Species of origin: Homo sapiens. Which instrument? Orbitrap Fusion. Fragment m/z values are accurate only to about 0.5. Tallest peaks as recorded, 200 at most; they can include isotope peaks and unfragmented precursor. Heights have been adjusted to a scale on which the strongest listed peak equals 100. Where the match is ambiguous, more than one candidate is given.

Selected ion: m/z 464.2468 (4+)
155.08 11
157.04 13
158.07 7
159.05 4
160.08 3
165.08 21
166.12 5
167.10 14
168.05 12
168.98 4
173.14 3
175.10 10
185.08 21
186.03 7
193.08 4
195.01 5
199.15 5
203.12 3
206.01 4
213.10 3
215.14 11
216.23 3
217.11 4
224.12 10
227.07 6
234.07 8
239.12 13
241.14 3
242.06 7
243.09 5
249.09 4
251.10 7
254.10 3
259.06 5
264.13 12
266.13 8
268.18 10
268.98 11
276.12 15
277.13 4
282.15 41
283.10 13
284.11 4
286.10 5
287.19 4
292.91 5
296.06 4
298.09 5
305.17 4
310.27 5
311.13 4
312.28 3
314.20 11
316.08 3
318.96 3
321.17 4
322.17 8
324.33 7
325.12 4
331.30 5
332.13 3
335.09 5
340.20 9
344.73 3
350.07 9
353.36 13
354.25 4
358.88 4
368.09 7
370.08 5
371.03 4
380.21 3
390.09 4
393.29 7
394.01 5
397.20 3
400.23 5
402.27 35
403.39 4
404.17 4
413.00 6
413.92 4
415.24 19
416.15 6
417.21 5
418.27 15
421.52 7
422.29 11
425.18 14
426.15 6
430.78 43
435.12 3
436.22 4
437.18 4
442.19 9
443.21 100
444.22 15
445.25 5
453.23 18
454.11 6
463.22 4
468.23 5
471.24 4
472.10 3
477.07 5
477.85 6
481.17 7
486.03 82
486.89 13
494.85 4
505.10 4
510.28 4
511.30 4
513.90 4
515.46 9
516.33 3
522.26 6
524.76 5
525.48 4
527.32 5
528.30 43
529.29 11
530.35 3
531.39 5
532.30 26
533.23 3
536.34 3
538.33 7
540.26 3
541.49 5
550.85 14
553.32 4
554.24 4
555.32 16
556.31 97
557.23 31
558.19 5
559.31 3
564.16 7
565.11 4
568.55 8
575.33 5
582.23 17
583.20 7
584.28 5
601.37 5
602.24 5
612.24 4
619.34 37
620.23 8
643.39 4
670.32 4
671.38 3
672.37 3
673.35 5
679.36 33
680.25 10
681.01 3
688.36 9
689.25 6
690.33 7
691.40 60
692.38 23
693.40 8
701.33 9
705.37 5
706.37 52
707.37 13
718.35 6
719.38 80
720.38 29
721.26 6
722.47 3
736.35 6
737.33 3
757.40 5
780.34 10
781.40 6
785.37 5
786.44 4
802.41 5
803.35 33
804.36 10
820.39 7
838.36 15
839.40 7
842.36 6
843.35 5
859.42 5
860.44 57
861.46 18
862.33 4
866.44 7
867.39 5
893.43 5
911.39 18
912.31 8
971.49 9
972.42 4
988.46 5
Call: R[Label:13C(6)15N(4)]FELYFQGPSSNK[Label:13C(6)15N(2)]PR[Label:13C(6)15N(4)] 99%
Formula: C65[13C]18H124N14[15N]10O23; Precursor error: +0.1 ppm; Cleavages seen: 13 of 14; Protein's organism: Homo sapiens
Annotated peaks: y1-H2O+ at 167.10, y1+ at 185.08, y2-H2O+ at 264.13, y2+ at 282.15, b2+ at 314.20, y7++ at 402.27, a3+ at 415.24, y3+ at 418.27, b3-H2O+ at 425.18, y8++ at 430.78, b3+ at 443.21, b3+ M+1 at 444.22, a4+ at 528.30, y4+ at 532.30, y4+ M+1 at 533.23, b4+ at 556.31, b4+ M+1 at 557.23, y5+ at 619.34, y5+ M+1 at 620.23, y6-H2O+ at 688.36, a5+ at 691.40, b5-H2O+ at 701.33, y6+ at 706.37, y6+ M+1 at 707.37, b5+ at 719.38, b5+ M+1 at 720.38, y7+ at 803.35, y7+ M+1 at 804.36, y8+ at 860.44, y8+ M+1 at 861.46, b6+ at 866.44, b6+ M+1 at 867.39, y9-NH3+ at 971.49, y9-NH3+ M+1 at 972.42, y9+ at 988.46